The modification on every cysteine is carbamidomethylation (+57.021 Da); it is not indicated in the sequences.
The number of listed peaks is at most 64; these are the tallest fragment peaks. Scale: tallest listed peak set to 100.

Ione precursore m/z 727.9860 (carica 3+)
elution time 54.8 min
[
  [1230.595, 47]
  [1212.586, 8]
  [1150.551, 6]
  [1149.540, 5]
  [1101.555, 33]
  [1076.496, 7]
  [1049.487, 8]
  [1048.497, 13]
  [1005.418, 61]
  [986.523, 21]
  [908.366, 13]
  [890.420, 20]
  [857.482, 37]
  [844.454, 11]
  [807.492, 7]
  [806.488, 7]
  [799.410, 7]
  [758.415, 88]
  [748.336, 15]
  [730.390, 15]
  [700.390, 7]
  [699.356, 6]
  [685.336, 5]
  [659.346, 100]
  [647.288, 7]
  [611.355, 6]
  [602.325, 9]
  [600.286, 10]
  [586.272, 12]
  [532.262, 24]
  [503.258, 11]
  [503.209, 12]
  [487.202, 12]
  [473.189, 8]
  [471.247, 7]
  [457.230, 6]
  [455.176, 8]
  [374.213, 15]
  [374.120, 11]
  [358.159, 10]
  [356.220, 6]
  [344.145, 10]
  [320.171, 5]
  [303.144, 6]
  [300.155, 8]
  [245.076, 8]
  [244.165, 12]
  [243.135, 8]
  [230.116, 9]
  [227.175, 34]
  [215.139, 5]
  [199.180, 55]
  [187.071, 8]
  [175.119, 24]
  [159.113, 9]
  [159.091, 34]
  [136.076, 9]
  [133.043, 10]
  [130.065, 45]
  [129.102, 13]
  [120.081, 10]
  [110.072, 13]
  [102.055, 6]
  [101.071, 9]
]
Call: YRPLEACWTPCTDGYHR
Assignment confidence: high
PTMs: only the fixed ones
Calculated mass: 2180.9520 Da
Intensity explained: 37%
Cleavages seen: 11 of 16
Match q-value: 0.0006
Measured neutral mass: 2180.936 Da
Fragment matches:
[
  [1230.595, 47] none
  [1212.586, 8] none
  [1150.551, 6] none
  [1149.540, 5] none
  [1101.555, 33] none
  [1076.496, 7] b8
  [1049.487, 8] none
  [1048.497, 13] a8
  [1005.418, 61] y8
  [986.523, 21] none
  [908.366, 13] y7
  [890.420, 20] b7
  [857.482, 37] none
  [844.454, 11] none
  [807.492, 7] none
  [806.488, 7] none
  [799.410, 7] none
  [758.415, 88] none
  [748.336, 15] y6
  [730.390, 15] b6
  [700.390, 7] none
  [699.356, 6] none
  [685.336, 5] none
  [659.346, 100] b5
  [647.288, 7] y5
  [611.355, 6] none
  [602.325, 9] none
  [600.286, 10] none
  [586.272, 12] none
  [532.262, 24] y4
  [503.258, 11] none
  [503.209, 12] y8²⁺
  [487.202, 12] none
  [473.189, 8] none
  [471.247, 7] none
  [457.230, 6] y3-H2O
  [455.176, 8] none
  [374.213, 15] none
  [374.120, 11] none
  [358.159, 10] none
  [356.220, 6] none
  [344.145, 10] none
  [320.171, 5] b2
  [303.144, 6] b2-NH3
  [300.155, 8] none
  [245.076, 8] none
  [244.165, 12] none
  [243.135, 8] none
  [230.116, 9] none
  [227.175, 34] none
  [215.139, 5] none
  [199.180, 55] none
  [187.071, 8] none
  [175.119, 24] y1
  [159.113, 9] none
  [159.091, 34] W immonium
  [136.076, 9] Y immonium
  [133.043, 10] C(cam) immonium
  [130.065, 45] none
  [129.102, 13] none
  [120.081, 10] none
  [110.072, 13] H immonium
  [102.055, 6] E immonium
  [101.071, 9] none
]

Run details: Digestion: trypsin. Data were collected with HCD fragmentation on Q Exactive HF.